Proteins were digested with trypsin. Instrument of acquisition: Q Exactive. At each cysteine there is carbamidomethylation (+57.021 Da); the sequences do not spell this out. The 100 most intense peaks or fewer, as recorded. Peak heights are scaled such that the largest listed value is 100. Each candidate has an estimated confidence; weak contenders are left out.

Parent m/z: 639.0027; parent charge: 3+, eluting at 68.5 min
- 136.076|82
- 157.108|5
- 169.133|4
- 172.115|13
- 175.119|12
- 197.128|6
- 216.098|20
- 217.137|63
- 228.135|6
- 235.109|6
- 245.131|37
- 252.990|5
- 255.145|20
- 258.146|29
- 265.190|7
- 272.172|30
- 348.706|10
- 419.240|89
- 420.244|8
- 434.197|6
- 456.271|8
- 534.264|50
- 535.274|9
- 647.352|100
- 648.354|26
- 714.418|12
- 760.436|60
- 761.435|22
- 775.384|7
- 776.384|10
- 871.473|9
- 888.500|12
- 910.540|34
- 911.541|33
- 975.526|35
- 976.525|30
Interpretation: MIVAGFSAYSQILDFPR [firm]
Monoisotopic mass: 1913.9710 Da
Precursor error: +8.0 ppm
Bonds covered: 9 of 16
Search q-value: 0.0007
Stretches of unproven order: M1-I2, V3-Y9
Explained peaks: 136.076 -> Y immonium, 157.108 -> y1-H2O, 175.119 -> y1, 216.098 -> int. SQ, 217.137 -> a2, 228.135 -> int. VAG, 235.109 -> int. FS, 245.131 -> b2, 255.145 -> y2-NH3, 272.172 -> y2, 419.240 -> y3, 420.244 -> y3 iso1, 534.264 -> y4, 647.352 -> y5, 648.354 -> y5 iso1, 760.436 -> y6, 761.435 -> y6 iso1, 871.473 -> y7-NH3, 888.500 -> y7, 975.526 -> y8, 976.525 -> y8 iso1